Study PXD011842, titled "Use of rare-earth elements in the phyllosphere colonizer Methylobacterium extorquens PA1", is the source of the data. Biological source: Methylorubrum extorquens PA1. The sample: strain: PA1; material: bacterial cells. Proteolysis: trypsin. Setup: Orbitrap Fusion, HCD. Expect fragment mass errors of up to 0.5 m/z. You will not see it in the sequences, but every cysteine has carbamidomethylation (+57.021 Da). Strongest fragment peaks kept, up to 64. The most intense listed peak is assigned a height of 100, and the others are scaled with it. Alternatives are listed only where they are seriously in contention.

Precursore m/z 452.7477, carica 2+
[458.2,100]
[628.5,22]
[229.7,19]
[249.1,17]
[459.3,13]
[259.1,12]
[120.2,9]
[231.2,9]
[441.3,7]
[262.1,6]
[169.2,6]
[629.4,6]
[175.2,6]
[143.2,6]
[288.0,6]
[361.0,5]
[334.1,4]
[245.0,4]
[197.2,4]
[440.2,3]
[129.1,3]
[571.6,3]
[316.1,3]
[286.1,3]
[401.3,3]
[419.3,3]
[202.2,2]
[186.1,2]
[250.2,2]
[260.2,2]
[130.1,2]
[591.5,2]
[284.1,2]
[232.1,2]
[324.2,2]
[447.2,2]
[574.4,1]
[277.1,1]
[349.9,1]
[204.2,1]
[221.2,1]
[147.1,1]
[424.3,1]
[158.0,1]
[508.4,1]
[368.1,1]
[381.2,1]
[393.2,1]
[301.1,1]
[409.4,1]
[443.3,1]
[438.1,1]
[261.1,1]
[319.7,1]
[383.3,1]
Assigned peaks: imm F = 120.2, y1 = 175.2, y4^2 = 229.7, y2-17 = 245.0, a2 = 249.1, b2-18 = 259.1, y2 = 262.1, y5^2 = 286.1, b3-18 = 316.1, b3 = 334.1, y3 = 361.0, y4-18 = 440.2, y4-17 = 441.3, y4 = 458.2, y4 iso1 = 459.3, y6 = 628.5, y6 iso1 = 629.4
First choice: EFGLPVSR (99%)
PTMs: none; Elemental formula: C41H65N11O12; Monoisotopic mass: 903.4814 Da; Measured neutral mass: 903.481 Da; Order not fixed by the main ion series: E1-F2